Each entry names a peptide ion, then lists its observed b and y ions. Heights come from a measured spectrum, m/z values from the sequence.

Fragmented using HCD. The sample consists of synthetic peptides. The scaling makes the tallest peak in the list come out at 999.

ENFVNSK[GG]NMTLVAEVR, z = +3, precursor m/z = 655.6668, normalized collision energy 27
175.119	130	y1
244.093	260	b2
274.187	230	y2
391.161	200	b3
403.230	150	y3
474.267	749	y4
490.230	50	b4
573.336	999	y5
637.848	100	y10^2
640.290	30	b10^2
681.364	170	y11^2
686.420	709	y6
738.385	160	y12^2
787.467	649	y7
787.920	110	y13^2
861.454	140	y14^2
918.508	200	y8
1032.551	250	y9

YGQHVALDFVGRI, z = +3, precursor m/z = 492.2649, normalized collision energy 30
132.102	80	y1
221.092	50	b2
222.650	50	y4^2
288.203	30	y2
293.143	40	b5^2
296.184	80	y5^2
328.661	80	b6^2
345.224	999	y3
442.717	140	b8^2
444.293	809	y4
486.210	200	b4
563.822	80	y10^2
585.278	180	b5
591.361	500	y5
656.315	410	b6
706.388	569	y6
769.399	90	b7
819.472	100	y7
884.426	370	b8
890.509	120	y8
989.578	40	y9
1031.495	120	b9

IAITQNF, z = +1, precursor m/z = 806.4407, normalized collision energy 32
166.086	965	y1
185.128	999	b2
280.129	831	y2
399.260	651	b4
408.188	595	y3
527.319	101	b5
641.362	67	b6